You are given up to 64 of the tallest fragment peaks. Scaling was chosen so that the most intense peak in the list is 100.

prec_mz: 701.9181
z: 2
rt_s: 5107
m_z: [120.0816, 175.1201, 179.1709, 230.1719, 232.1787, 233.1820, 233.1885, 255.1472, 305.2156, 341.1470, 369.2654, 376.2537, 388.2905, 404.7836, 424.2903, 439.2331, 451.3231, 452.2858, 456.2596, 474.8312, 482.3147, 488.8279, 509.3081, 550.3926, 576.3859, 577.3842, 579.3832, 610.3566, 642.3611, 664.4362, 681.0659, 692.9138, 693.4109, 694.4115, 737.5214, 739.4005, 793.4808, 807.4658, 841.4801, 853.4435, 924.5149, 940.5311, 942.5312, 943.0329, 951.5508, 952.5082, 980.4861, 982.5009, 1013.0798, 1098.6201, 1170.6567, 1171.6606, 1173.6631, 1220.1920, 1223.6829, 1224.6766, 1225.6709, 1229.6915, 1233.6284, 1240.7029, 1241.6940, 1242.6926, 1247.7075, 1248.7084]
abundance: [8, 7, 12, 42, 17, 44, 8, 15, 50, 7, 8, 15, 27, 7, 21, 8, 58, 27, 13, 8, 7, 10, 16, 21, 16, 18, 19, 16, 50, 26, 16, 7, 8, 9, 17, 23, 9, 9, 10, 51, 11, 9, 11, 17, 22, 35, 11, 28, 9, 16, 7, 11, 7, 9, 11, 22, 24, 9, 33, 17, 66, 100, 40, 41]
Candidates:
1) [+304.2071]-FGTENVK[+304.2071] (prob. 99%)
Modified residues: a TMTpro tag on the N-terminus and a TMTpro tag on K7; Formula: C51[13C]14H105N11[15N]4O18; Mass error: +7.4 ppm; Matched intensity: 31%; Bonds covered: 6 of 6; Species: Mus musculus; Order taken from the database: none
Labelled peaks:
immonium F 120.0816
cleaved tag 305.2156
a(1) 424.2903
y(1) 451.3231
b(1) 452.2858
b(2) 509.3081
y(2) 550.3926
b(3) 610.3566
y(3) 664.4362
parent-H2O++ 692.9138
parent-NH3++ 693.4109
b(4) 739.4005
y(4) 793.4808
b(5) 853.4435
a(6) 924.5149
y(6) 951.5508
b(6) 952.5082

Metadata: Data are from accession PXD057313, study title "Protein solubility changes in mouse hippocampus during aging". The sample was obtained from Mus musculus. Sample details: run type: fraction series; material: hippocampus; fraction: 6. Protein cleavage by trypsin. Instrument = Orbitrap Exploris 480; fragmentation = HCD.